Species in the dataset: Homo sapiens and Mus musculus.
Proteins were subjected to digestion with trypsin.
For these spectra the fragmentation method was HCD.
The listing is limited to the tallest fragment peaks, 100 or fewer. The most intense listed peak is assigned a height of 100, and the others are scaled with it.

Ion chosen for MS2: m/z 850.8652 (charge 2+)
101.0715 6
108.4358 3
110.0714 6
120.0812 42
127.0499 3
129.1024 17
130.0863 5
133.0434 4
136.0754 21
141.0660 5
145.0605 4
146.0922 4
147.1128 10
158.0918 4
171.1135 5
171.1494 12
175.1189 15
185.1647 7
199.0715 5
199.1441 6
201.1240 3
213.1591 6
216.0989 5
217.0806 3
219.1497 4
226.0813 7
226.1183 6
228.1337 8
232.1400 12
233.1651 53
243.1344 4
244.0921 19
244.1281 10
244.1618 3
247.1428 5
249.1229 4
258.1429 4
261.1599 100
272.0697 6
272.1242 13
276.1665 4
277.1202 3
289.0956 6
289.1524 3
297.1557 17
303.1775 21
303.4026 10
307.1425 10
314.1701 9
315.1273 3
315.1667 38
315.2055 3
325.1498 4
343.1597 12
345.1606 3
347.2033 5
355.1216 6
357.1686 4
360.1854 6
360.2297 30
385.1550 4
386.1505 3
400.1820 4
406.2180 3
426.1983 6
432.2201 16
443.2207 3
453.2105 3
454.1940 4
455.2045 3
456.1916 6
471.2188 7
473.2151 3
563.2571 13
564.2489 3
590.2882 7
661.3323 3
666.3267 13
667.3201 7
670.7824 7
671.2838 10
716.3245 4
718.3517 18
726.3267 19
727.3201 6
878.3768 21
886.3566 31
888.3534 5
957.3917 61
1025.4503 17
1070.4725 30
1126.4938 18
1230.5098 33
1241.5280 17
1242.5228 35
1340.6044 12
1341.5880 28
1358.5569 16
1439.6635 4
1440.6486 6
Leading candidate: AN[Deamidated]GVQC[Carbamidomethyl]LAC[Carbamidomethyl]YMEAGR (confidence 0.98)
Molecular formula: C68H109N21O24S3
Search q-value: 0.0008
Order not fixed by the main ion series: A1-G3
Annotation:
Q immonium: 101.0715
C(cam) immonium: 133.0434
Y immonium: 136.0754
y(1)-NH3: 158.0918
y(1): 175.1189
a(3): 216.0989
b(3)-H2O: 226.0813
y(2): 232.1400
b(3): 244.0921
internal-N[Deamidated]GV: 272.1242
y(3): 303.1775
a(4): 315.1667
b(4)-H2O: 325.1498
b(4): 343.1597
internal-C[Carbamidomethyl]LA: 345.1606
internal-N[Deamidated]GVQ: 400.1820
y(4): 432.2201
b(5)-H2O: 453.2105
b(5)-NH3: 454.1940
b(5): 471.2188
internal-QC[Carbamidomethyl]LA: 473.2151
y(5): 563.2571
y(11)-H2O^2: 670.7824
y(11)-H2O^2 13C: 671.2838
y(6): 726.3267
y(7): 886.3566
y(8): 957.3917
y(9): 1070.4725
y(10): 1230.5098
y(11): 1358.5569